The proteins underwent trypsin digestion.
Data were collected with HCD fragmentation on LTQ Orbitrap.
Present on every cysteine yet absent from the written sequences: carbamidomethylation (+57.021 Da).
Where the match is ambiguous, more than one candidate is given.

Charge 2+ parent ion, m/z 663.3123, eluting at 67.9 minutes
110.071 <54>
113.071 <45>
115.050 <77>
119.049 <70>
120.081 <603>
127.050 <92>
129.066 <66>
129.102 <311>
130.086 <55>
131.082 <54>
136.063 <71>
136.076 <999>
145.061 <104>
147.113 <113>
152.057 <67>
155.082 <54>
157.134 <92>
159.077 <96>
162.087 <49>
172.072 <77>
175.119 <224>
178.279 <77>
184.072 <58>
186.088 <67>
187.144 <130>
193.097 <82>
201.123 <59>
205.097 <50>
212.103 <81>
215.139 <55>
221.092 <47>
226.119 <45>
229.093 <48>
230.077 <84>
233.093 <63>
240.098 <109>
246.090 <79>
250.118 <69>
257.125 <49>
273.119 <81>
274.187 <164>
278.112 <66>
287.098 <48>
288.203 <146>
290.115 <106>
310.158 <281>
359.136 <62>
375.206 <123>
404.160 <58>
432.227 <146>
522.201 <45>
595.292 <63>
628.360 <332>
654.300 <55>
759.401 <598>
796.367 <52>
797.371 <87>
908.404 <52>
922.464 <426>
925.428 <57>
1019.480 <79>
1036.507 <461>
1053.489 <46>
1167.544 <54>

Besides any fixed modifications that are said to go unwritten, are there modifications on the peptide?
Yes. Reportable: biotinylation on K7.

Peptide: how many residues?
Length: 9 residues.

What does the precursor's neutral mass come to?
1324.610 Da, where the mass equals 2 times (m/z − 1.00728).

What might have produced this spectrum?
TGMNYMK[+226.0776]VR
Confidence: 0.90

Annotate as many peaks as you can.
y1 at 175.119; y2 at 274.187; y3 at 628.360; y4 at 759.401; y5 at 922.464; y6 at 1036.507; y7 at 1167.544; b2 at 159.077; b3 at 290.115; b4 at 404.160; y6-NH3 at 1019.480; a2 at 131.082; parent-H2O++ at 654.300; internal MN at 246.090; internal NY-CO at 250.118; internal NY at 278.112; Y immonium at 136.076